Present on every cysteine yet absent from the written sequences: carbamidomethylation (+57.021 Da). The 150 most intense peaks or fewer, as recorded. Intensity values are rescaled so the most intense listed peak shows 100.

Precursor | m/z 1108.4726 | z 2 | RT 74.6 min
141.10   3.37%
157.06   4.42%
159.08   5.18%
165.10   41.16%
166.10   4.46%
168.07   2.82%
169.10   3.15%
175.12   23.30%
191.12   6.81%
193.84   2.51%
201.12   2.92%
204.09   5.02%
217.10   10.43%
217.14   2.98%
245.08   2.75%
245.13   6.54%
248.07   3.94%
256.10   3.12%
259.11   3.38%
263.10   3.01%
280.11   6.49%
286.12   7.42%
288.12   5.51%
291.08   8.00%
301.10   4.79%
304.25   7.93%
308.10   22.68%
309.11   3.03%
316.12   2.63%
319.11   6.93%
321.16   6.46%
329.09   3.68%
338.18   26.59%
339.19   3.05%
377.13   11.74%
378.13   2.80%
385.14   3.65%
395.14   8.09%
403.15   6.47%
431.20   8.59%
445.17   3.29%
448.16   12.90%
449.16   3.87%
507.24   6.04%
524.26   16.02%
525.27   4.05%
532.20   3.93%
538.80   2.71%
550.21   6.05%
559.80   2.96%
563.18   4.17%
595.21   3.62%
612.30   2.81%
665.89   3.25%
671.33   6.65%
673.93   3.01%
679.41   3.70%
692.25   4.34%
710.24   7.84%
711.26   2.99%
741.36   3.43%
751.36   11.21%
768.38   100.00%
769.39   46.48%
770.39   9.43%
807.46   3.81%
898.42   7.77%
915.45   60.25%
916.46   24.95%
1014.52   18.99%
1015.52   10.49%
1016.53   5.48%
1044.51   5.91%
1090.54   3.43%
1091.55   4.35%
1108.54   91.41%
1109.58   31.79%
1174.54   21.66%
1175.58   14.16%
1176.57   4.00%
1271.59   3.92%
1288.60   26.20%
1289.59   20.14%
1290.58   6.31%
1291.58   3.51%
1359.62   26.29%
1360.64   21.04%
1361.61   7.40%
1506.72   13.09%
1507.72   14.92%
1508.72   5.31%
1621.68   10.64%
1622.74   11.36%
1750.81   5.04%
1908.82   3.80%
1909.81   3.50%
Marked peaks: 768.38: y5, 915.45: y6, 769.39: y5 M+1, 338.18: y2, 1359.62: y10, 1288.60: y9, 175.12: y1, 308.10: b2, 1174.54: y8, 1289.59: y9 M+1, 1014.52: y7, 524.26: y3, 1507.72: y11 M+1, 1506.72: y11, 448.16: b4-H2O, 377.13: b3-H2O, 751.36: y5-NH3, 1015.52: y7 M+1, 770.39: y5 M+2, 395.14: b3, 710.24: b6, 898.42: y6-NH3, 319.11: int. CSA, 671.33: y4, 280.11: a2, 321.16: y2-NH3, 1290.58: y9 M+2, 507.24: y3-NH3, 288.12: int. SAE, 1016.53: y7 M+2, 1508.72: y11 M+2, 159.08: int. SA, 301.10: int. CSA-H2O, 692.25: b6-H2O, 248.07: int. CS, 1271.59: y9-NH3, 449.16: b4-H2O M+1, 1908.82: y15, 595.21: b5, 1291.58: y9 M+3, 339.19: y2 M+1, 263.10: int. DF, 245.08: int. ED
Rank 1: FCSAEDFANCVFPFWYR
Conf.: 99%
Modified residues: only the fixed ones; Molecular formula: C104H134N24O27S2; Monoisotopic mass: 2214.9292 Da; Mass error: +0.7 ppm; Explained intensity: 58%; Backbone bonds with an ion: 14 of 16; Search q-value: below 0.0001; Protein: Binder of sperm protein homolog 1 (BSPH1, Q075Z2); Residues: 81-97; Species: Homo sapiens; Precursor neutral mass: 2214.931 Da; Order not fixed by the main ion series: F1-C2, A4-E5

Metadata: Sample: Homo sapiens. Recorded for this sample: material: whole ejaculate; clinical group: healthy normozoospermic fertile. Peptides were produced with trypsin as the protease. Measurements were performed with Q Exactive HF as the instrument.